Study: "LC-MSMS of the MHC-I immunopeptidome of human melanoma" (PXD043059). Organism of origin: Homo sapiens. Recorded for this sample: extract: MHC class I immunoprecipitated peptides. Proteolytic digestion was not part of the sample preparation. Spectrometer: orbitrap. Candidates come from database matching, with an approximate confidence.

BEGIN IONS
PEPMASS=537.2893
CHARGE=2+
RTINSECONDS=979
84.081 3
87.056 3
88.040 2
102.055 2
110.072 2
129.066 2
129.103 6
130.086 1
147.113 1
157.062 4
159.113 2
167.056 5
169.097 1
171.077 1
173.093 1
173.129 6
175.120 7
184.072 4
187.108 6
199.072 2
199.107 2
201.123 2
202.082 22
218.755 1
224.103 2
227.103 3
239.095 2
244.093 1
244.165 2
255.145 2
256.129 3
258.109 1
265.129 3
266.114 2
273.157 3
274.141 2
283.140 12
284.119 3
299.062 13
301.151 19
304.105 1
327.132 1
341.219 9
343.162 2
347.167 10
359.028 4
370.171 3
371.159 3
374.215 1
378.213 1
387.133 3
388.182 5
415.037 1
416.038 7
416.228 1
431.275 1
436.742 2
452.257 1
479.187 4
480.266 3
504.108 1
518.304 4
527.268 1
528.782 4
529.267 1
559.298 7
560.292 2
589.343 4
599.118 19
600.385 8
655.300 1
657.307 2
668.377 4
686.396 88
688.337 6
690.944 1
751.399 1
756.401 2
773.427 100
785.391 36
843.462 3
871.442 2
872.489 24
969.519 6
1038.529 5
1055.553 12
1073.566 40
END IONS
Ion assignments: [(84.081, "Imm-K-NH3"), (87.056, "a1+"), (129.066, "int AG"), (159.113, "int SV-CO"), (169.097, "int PA"), (175.120, "y1+"), (184.072, "b2-H2O+"), (187.108, "int SV"), (202.082, "b2+"), (256.129, "int SPA"), (273.157, "a3+"), (274.141, "int SVS"), (283.140, "b3-H2O+"), (301.151, "b3+"), (343.162, "int SPAS"), (370.171, "b4-H2O+"), (371.159, "b4-NH3+"), (378.213, "y8-H2O++"), (388.182, "b4+"), (431.275, "y4+"), (480.266, "y10++"), (518.304, "y5+"), (528.782, "precursor-NH3++"), (589.343, "y6+"), (668.377, "y7-H2O+"), (686.396, "y7+"), (756.401, "y8-NH3+"), (773.427, "y8+"), (872.489, "y9+"), (1073.566, "precursor+")]
Ranking:
#1 NSVSPASAGKR [confident]
PTMs: none | Chemical formula: C43H76N16O16 | Calculated mass: 1072.5625 Da | Mass error: +1.4 ppm | Cleavages seen: 8 of 10 | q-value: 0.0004 | From protein: Protein LYRIC (MTDH, Q86UE4) | Protein positions: 305-315 | Species: Homo sapiens